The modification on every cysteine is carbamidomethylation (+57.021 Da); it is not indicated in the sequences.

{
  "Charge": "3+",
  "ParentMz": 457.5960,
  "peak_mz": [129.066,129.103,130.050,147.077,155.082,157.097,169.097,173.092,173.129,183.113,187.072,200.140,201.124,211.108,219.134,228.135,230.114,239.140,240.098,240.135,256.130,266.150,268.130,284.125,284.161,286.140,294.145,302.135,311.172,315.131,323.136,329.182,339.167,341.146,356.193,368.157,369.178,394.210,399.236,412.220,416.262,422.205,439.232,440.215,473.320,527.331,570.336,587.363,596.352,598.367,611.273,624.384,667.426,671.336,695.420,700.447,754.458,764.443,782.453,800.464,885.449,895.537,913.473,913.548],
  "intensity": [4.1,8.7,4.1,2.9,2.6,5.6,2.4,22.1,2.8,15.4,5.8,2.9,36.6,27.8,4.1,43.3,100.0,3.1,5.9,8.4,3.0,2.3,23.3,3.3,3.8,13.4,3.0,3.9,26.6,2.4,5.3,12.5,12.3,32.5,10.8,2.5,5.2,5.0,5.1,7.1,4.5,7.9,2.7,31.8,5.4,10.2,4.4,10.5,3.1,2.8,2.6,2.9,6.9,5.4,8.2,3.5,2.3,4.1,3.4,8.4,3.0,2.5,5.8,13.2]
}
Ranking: {"KLQGEDLNGRKL": "fair, 80%"}
Ions assigned:
  473.320 y(4)
  587.363 y(5) +N
  700.447 y(6) +L
  671.336 b(6)
  200.140 y(3)-NH3²⁺
  570.336 y(5)-NH3
  399.236 y(7)-H2O²⁺

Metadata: Sample organism: Caenorhabditis elegans. Conditions of this sample: strain: syp-4::ha(ie29); gfp::cosa-1(meIs8); genotype: HA-tagged SYP-4, GFP-tagged COSA-1; material: meiotic nuclei from germline; time: young adult (48 hours after L1); medium: peptone-enriched nematode growth medium with E. coli OP50; treatment: bait: anti-HA antibody (SYP-4::HA); extract: anti-HA immunoprecipitation, in-gel digestion. The protease here was chymotrypsin.